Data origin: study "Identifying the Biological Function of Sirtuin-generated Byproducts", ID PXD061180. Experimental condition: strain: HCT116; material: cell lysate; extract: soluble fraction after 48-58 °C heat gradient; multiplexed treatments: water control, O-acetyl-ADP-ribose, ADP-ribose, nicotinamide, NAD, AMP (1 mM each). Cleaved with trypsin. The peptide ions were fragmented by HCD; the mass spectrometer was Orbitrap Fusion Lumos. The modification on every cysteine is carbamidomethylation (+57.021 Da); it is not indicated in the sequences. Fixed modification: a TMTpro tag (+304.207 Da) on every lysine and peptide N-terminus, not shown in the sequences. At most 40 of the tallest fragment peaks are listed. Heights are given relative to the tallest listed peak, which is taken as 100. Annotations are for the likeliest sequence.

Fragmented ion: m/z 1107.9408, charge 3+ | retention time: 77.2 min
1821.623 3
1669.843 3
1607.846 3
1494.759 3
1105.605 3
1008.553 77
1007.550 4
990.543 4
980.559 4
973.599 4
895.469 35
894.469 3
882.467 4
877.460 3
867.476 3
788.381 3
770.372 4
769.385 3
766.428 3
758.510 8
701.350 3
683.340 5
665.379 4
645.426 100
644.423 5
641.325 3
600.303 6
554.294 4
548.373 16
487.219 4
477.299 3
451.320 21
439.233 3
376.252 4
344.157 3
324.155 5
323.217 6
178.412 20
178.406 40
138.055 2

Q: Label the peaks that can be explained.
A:
645.426,y3
1008.553,b7
895.469,b6
451.320,y1
548.373,y2
758.510,y4
323.217,y3 2+
600.303,internal PPEYL
324.155,internal PPE
980.559,a7
487.219,internal PPEY
376.252,b1
973.599,y6
554.294,internal PLSQQ
990.543,b7-H2O
665.379,b4
1607.846,b12
766.428,b5
641.325,internal PLSQQS
1105.605,b8
701.350,internal PPEYLT
867.476,a6
1494.759,b11
344.157,internal SQQ
877.460,b6-H2O
477.299,b2

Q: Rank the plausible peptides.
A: ATSTTELPPEYLTSPLSQQSQLPPK
Match confidence: 0.99
Could also be: none in contention

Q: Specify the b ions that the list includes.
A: b1, b2, b4, b5, b6, b7, b8, b11 and b12.